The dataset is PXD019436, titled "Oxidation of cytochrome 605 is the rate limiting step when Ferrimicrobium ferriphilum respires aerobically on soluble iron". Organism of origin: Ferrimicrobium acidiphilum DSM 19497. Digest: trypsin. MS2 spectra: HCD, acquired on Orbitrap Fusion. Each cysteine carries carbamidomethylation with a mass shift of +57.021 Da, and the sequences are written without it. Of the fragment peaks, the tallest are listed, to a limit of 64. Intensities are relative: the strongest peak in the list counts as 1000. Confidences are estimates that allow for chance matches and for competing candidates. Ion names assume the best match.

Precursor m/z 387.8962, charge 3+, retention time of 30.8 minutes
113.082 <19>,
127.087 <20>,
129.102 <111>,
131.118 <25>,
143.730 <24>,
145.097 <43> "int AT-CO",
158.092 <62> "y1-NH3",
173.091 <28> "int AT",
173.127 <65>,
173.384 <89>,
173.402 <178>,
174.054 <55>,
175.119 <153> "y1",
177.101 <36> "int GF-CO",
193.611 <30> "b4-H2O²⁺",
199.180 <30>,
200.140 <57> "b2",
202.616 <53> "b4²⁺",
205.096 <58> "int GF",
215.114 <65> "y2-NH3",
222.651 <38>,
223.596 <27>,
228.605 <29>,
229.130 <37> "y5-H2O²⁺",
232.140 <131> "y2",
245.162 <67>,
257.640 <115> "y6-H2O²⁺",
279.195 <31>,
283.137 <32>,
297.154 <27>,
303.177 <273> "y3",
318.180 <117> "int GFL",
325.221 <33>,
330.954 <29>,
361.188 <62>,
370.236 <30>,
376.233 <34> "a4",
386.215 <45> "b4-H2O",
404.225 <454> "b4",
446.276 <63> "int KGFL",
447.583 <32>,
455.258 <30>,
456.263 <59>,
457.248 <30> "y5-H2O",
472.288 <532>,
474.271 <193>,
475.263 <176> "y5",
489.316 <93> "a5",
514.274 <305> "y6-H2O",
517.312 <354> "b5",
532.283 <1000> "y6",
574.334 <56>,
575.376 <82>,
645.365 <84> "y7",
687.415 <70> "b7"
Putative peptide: AKGFLIGATAGR (99%)
PTMs: none
Elemental formula: C52H88N16O14
Calculated mass: 1160.6666 Da
Precursor error: +0.2 ppm
Explained intensity: 66%
Protein: Pyruvate dehydrogenase E1 component (aceE, A0A0D8FY29)
Location: 677-688
Order not fixed by the main ion series: A1-K2, G3-F4, A8-T9